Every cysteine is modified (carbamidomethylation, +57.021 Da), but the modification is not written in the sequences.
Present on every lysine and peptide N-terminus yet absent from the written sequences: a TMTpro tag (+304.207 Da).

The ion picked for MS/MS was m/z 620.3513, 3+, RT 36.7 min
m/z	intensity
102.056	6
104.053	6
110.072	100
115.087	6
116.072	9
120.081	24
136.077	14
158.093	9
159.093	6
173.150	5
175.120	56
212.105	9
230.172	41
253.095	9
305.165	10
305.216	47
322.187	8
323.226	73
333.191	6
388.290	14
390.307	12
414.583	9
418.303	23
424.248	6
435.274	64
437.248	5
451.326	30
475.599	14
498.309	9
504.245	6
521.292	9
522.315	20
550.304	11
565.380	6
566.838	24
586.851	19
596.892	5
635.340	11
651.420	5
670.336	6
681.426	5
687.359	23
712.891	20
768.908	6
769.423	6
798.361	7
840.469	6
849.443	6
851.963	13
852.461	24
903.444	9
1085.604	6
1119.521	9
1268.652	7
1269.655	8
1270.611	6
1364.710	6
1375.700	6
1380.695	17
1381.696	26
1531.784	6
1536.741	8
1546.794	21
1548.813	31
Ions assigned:
120.081	imm(F)
158.093	y1-NH3
175.120	y1
305.165	y2-NH3
305.216	tag ion
322.187	y2
390.307	a1
418.303	b1
435.274	y3
522.315	b7-H2O++
550.304	y4
635.340	y10++
712.891	b10++
769.423	b11++
1269.655	y10
First choice: ITASDRLFTDIFR (near certain)
Elemental formula: C78[13C]7H136N20[15N]2O24
Explained intensity: 32%
Bond coverage: 6 of 12
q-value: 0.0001
Protein match: WD repeat- and FYVE domain-containing protein 4 (Wdfy4, E9Q2M9)
Position in protein: 493-505
Protein's organism: Mus musculus
Order not fixed by the main ion series: T2-A3, S4-T9

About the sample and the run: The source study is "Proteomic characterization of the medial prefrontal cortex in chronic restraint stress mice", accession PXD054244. Sampled organism(s): Mus musculus. Conditions of this sample: material: medial prefrontal cortex. Enzymatic digestion was performed using trypsin. Measurements were performed with Orbitrap Fusion Lumos as the instrument.